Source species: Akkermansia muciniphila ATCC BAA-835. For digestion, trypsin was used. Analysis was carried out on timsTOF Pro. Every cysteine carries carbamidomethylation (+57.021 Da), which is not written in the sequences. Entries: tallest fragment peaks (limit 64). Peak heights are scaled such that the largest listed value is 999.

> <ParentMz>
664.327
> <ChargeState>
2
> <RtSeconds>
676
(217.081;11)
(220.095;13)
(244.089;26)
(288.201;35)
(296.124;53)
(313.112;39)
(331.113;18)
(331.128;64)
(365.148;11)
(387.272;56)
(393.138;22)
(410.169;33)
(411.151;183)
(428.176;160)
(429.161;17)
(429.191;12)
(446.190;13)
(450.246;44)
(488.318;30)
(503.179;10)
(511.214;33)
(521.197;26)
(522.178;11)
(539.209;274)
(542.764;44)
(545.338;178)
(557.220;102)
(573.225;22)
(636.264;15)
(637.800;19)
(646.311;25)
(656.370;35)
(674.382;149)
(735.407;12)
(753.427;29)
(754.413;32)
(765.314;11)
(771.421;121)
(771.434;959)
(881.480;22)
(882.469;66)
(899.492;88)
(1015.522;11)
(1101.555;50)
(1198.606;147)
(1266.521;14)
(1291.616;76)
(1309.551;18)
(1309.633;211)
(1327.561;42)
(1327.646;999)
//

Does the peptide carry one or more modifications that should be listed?
No, none to report.

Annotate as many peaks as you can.
mz,ion
288.201,y2 +LR
387.272,y3 +V
488.318,y4 +T
545.338,y5 +G
674.382,y6 +E
771.434,y7 +P
899.492,y8 +Q
450.246,y8++
1101.555,y10 +SD
1198.606,y11 +P
429.161,b4
557.220,b5 +Q
656.370,y6-H2O
753.427,y7-H2O
754.413,y7-NH3
881.480,y8-H2O
882.469,y8-NH3
542.764,y10-NH3++
296.124,b3-H2O
411.151,b4-H2O
539.209,b5-H2O
636.264,b6-H2O
1327.646,prec
428.176,PSDQ internal

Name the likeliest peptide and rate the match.
1. EPSDQPEGTVLR (near certain)